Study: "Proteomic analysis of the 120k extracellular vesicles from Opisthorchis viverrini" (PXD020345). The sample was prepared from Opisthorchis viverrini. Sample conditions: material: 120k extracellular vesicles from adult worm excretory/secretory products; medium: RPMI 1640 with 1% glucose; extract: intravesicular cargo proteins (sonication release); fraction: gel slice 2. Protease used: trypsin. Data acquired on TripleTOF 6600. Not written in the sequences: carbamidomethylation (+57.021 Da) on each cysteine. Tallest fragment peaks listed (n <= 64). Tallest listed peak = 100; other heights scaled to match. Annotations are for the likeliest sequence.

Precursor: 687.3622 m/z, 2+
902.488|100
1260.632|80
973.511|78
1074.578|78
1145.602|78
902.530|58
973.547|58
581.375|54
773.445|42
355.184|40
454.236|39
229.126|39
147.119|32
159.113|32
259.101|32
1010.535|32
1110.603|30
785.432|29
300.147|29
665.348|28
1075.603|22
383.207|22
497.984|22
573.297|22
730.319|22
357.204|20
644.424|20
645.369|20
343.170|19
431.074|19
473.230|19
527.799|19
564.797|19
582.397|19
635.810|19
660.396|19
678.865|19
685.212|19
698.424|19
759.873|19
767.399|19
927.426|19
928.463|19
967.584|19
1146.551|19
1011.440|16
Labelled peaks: 773.445 is y7+, 902.488 is y8+, 973.511 is y9+, 1074.578 is y10+, 1145.602 is y11+, 573.297 is y11++, 1260.632 is y12+, 229.126 is b2+, 300.147 is b3+, 730.319 is b7+, 564.797 is y11-NH3++, 383.207 is b4-H2O+, 454.236 is b5-H2O+, 678.865 is prec-NH3++
Interpretation: LDATAEEIIEAAK
Posterior probability: 0.99
Modified residues: none | Molecular formula: C59H100N14O23 | Calculated monoisotopic mass: 1372.7086 Da | Explained intensity: 44% | Cleavages seen: 7 of 12 | From protein: ABC transporter, ATP-binding protein (T265_07485, A0A075ABF5) | Residues: 401-413 | Organism: Opisthorchis viverrini | Measured neutral mass: 1372.710 Da